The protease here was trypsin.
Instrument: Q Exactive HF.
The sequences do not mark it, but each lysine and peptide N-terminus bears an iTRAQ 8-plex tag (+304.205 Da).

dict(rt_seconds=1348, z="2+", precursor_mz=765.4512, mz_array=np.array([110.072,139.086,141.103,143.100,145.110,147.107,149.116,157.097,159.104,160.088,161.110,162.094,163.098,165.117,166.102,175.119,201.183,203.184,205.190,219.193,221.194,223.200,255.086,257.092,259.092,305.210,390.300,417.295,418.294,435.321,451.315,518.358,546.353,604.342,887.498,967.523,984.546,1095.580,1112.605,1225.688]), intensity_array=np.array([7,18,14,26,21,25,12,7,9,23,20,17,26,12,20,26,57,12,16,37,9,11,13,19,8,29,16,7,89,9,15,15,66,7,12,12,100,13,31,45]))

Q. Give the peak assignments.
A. 175.119 -> y_1+ +R | 604.342 -> y_5+ | 887.498 -> y_8+ +PSV | 984.546 -> y_9+ +P | 1112.605 -> y_10+ +Q | 418.294 -> b_1+ +L | 546.353 -> b_2+ +Q | 967.523 -> y_9-NH3+ | 1095.580 -> y_10-NH3+ | 390.300 -> a_1+ | 518.358 -> a_2+ | 305.210 -> tag ion

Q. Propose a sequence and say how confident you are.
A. LQPPSVSQTLR - 99%

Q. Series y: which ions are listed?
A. y1, y5, y8, y9 and y10.

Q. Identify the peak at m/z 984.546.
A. The ion at m/z 984.546 is y_9+, corresponding to the last 9 residues (PPSVSQTLR), charge 1+.

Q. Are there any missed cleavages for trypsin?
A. No site was missed.